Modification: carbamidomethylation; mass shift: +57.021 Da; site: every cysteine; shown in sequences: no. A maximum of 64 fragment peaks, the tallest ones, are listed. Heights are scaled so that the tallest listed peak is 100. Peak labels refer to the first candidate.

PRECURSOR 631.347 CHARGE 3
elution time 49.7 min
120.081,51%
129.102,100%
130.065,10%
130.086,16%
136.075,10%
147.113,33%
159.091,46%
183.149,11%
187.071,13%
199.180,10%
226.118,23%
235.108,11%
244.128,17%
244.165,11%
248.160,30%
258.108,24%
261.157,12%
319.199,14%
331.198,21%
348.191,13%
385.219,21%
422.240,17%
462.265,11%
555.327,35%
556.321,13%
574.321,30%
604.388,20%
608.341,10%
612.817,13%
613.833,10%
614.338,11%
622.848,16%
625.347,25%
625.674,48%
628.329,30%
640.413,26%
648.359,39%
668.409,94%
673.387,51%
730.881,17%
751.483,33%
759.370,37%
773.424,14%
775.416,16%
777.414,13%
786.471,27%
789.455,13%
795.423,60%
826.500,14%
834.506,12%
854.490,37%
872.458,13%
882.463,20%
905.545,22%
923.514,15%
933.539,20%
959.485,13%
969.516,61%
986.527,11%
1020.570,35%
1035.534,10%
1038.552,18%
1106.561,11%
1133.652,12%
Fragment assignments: 147.11 [y1+]; 244.17 [y2+]; 331.20 [y3+]; 574.32 [y5+]; 673.39 [y6+]; 786.47 [y7+]; 933.54 [y8+]; 1020.57 [y9+]; 1133.65 [y10+]; 775.42 [y14++]; 882.46 [y16++]; 244.13 [b2+]; 628.33 [b6+]; 759.37 [b7+]; 872.46 [b8+]; 959.49 [b9+]; 1106.56 [b10+]; 129.10 [y1-H2O+]; 130.09 [y1-NH3+]; 226.12 [b2-H2O+]; 625.67 [prec-NH3+++]; 348.19 [int(LSF)]; 120.08 [imm. F]
Rank 1: KDVGDLMLSFIVKDSPK - firm
Chemical formula: C85H142N20O26S; Theoretical neutral mass: 1891.0125 Da; Intensity explained: 42%

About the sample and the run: Recorded for this sample: run type: standard. Fragmentation: HCD. The peptides are synthetic standards.